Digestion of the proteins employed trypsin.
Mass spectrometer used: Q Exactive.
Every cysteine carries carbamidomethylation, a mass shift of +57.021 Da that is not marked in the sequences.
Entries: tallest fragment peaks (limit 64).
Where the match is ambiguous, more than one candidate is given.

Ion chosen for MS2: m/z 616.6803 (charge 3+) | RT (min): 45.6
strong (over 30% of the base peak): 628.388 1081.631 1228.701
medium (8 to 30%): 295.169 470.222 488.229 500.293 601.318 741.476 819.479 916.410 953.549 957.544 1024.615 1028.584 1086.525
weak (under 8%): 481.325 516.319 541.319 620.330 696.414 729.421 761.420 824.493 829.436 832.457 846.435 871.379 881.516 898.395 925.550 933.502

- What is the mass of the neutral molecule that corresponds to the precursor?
  1847.019 Da [(m/z − 1.00728) × 3].

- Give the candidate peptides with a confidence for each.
  SLASEIKPVVGFPVEYL
How sure: 99%

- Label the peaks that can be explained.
  y2 295.169
y5 620.330
b5 488.229
b6 601.318
b7 729.421
b9 925.550
b10 1024.615
b11 1081.631
b11++ 541.319
b12 1228.701
b5-H2O 470.222
int. PVVGF 500.293

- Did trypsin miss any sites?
  None were missed.

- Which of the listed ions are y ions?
  y2 and y5.

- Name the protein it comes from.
  Uncharacterized oxidoreductase At1g06690, chloroplastic (At1g06690, Q94A68), residues 361 to 377; it is shared, with other genes numbering 2.

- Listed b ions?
  b5, b6, b7, b9, b10, b11 and b12.